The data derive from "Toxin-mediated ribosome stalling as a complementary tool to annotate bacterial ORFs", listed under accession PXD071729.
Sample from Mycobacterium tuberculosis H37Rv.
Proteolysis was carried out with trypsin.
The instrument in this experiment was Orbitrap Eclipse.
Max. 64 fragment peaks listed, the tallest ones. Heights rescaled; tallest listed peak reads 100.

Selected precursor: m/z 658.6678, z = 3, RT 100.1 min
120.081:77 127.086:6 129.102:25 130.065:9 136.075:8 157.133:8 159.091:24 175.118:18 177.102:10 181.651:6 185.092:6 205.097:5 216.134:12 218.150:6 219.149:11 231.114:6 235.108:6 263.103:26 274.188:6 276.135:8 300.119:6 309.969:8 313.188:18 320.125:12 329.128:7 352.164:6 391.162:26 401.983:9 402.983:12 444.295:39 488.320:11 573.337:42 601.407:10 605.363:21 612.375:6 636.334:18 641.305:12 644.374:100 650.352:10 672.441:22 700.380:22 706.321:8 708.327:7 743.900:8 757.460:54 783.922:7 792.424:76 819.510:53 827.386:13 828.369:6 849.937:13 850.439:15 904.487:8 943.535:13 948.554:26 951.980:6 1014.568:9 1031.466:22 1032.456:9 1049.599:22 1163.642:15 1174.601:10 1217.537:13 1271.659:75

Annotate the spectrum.
ion	m/z
y6	644.374
imm F	120.081
y14++	792.424
y11	1271.659
y7	757.460
y5	573.337
y4	444.295
internal FD	263.103
b4	391.162
imm W	159.091
y12++	700.380
b10	1031.466
y1	175.118
y11++	636.334
internal PSK	313.188
y15++ isotope	850.439
y15++	849.937
b11	1217.537
y8	943.535
internal SK	216.134
internal PSKPC[Carbamidomethyl]A	641.305
internal GFD	320.125
y10	1174.601
internal GF-CO	177.102
y9	1014.568
b3	276.135
y13++	743.900
internal PC[Carbamidomethyl]A	329.128
internal PS	185.092
internal DPS	300.119
y2	274.188
internal FD-CO	235.108
y17++	951.980
internal GF	205.097

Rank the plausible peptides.
* AGFDPSKPC[Carbamidomethyl]AWLAEGLVR	very strong, 99%

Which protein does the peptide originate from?
Putative S-adenosyl-L-methionine-dependent methyltransferase Rv3767c (Rv3767c, P9WFH5), residues 173 to 190.

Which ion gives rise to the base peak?
The peak at m/z 644.374 is y6: the last 6 residues (AEGLVR), charge 1+.